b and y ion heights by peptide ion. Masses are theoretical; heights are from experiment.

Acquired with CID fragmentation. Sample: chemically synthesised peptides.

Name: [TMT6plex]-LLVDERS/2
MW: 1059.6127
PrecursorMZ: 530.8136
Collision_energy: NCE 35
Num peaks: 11
262.151 7 y(2)+
343.254 3 b(1)+
391.194 86 y(3)+
456.338 4 b(2)+
478.292 8 b(6)++
506.221 1 y(4)+
555.407 3 b(3)+
605.289 1 y(5)+
670.434 100 b(4)+
718.373 4 y(6)+
799.476 5 b(5)+

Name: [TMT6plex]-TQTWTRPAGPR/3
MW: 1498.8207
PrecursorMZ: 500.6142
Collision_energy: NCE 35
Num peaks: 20
175.119 17 y(1)+
249.145 15 y(5)++
272.172 8 y(2)+
327.196 4 y(6)++
329.193 10 y(3)+
331.218 10 b(1)+
377.720 4 y(7)++
400.230 17 y(4)+
459.276 42 b(2)+
470.759 10 y(8)++
497.283 42 y(5)+
521.283 12 y(9)++
550.806 4 b(7)++
560.324 75 b(3)+
585.312 17 y(10)++
586.325 31 b(8)++
614.835 100 b(9)++
663.362 52 b(10)++
746.403 27 b(4)+
847.451 12 b(5)+

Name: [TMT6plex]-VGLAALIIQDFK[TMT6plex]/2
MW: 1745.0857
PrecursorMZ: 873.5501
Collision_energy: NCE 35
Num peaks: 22
329.239 10 b(1)+
376.276 14 y(1)+
386.260 13 b(2)+
499.344 28 b(3)+
523.344 87 y(2)+
570.381 40 b(4)+
638.371 21 y(3)+
641.418 49 b(5)+
754.502 100 b(6)+
766.430 31 y(4)+
867.586 4 b(7)+
879.514 24 y(5)+
980.671 26 b(8)+
992.598 44 y(6)+
1105.682 28 y(7)+
1108.729 12 b(9)+
1176.719 36 y(8)+
1223.756 64 b(10)+
1247.756 25 y(9)+
1360.840 5 y(10)+
1370.824 8 b(11)+
1417.862 21 y(11)+

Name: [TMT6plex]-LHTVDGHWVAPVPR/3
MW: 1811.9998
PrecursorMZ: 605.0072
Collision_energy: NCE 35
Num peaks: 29
272.172 2 y(2)+
343.254 2 b(1)+
398.232 1 b(5)++
426.742 2 b(6)++
468.293 29 y(4)+
480.313 5 b(2)+
481.272 51 y(8)++
495.272 62 b(7)++
509.783 24 y(9)++
539.330 41 y(5)+
567.296 6 y(10)++
581.361 7 b(3)+
588.312 54 b(8)++
616.830 1 y(11)++
638.398 100 y(6)+
667.354 3 y(12)++
673.364 30 b(10)++
680.429 7 b(4)+
721.891 2 b(11)++
735.884 4 y(13)++
771.425 9 b(12)++
795.456 31 b(5)+
819.951 4 b(13)++
824.478 40 y(7)+
852.478 13 b(6)+
961.537 1 y(8)+
989.537 6 b(7)+
1018.558 1 y(9)+
1133.585 1 y(10)+

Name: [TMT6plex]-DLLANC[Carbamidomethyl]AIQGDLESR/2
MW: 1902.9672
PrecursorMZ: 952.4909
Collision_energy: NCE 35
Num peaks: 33
345.197 53 b(1)+
391.194 4 y(3)+
402.696 9 y(7)++
458.281 48 b(2)+
459.238 10 y(8)++
504.278 91 y(4)+
571.365 68 b(3)+
574.772 3 y(10)++
619.305 12 y(5)+
631.793 5 y(11)++
642.402 48 b(4)+
667.312 2 y(12)++
676.326 38 y(6)+
723.854 4 y(13)++
756.445 37 b(5)+
780.396 4 y(14)++
804.385 37 y(7)+
916.476 26 b(6)+
917.469 33 y(8)+
987.513 34 b(7)+
988.506 48 y(9)+
1100.597 66 b(8)+
1148.536 30 y(10)+
1228.656 33 b(9)+
1262.579 56 y(11)+
1285.677 7 b(10)+
1333.616 75 y(12)+
1400.704 100 b(11)+
1446.701 31 y(13)+
1513.788 8 b(12)+
1559.785 37 y(14)+
1642.831 29 b(13)+
1729.863 15 b(14)+